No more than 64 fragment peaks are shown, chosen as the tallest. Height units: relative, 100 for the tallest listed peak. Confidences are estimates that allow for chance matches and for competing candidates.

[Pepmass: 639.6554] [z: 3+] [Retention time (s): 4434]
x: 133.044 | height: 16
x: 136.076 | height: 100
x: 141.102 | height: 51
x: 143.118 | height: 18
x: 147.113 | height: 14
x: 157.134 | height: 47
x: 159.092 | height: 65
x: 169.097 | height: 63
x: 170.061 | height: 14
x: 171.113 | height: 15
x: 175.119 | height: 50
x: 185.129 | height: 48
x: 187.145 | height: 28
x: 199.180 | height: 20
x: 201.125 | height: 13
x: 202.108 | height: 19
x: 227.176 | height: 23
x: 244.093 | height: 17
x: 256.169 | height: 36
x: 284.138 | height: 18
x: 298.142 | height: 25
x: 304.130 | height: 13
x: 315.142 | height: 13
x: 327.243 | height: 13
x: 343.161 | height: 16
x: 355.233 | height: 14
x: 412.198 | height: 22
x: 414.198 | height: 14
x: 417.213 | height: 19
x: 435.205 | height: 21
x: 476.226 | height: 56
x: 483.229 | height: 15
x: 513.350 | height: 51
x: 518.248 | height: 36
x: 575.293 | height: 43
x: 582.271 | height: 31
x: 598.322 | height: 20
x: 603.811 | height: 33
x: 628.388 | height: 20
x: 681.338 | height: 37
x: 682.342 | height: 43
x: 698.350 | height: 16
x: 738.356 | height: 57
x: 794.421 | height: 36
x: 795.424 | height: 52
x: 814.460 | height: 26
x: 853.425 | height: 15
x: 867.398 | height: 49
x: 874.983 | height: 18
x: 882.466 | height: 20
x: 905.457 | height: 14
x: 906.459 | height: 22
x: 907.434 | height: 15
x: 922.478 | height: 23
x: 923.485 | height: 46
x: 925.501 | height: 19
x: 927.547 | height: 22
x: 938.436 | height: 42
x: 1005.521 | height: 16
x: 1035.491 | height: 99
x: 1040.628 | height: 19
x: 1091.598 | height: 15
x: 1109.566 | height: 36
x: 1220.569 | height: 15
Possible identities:
  ALAVQDVNAPAEYVWDR [0.99]
Molecular formula: C86H129N23O27 | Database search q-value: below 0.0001 | Protein match: Coenzyme Q-binding protein COQ10 START domain-containing protein (Esi_0078_0002, D8LT21) | Protein positions: 97-113 | Neutral mass: 1915.944 Da | Order not shown by the fragments: A1-L2, Q5-D6, N8-A9, W15-D16
Peak labels: 175.12 y1, 476.23 y3, 575.29 y4, 738.36 y5, 867.40 y6, 938.44 y7, 1035.49 y8, 518.25 y8 2+, 1220.57 y10, 185.13 b2, 256.17 b3, 355.23 b4, 598.32 b6, 882.47 b9, 157.13 a2, 143.12 internal AV-CO, 171.11 internal AV, 244.09 internal QD, 298.14 internal PAE, 343.16 internal VQD, 414.20 internal AVQD, 136.08 immonium Y, 159.09 immonium W
Probably co-isolated: APWQIVFGC[Carbamidomethyl]AK, 2+, precursor 638.83. Ions: 147.11 y1, 169.10 b2, 435.21 y4, 582.27 y5, 681.34 y6, 794.42 y7, 922.48 y8

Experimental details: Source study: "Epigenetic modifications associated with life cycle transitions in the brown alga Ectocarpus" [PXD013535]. The sample originates from Ectocarpus siliculosus. The digesting enzyme was trypsin. Spectra from Q Exactive HF-X, fragmentation method HCD.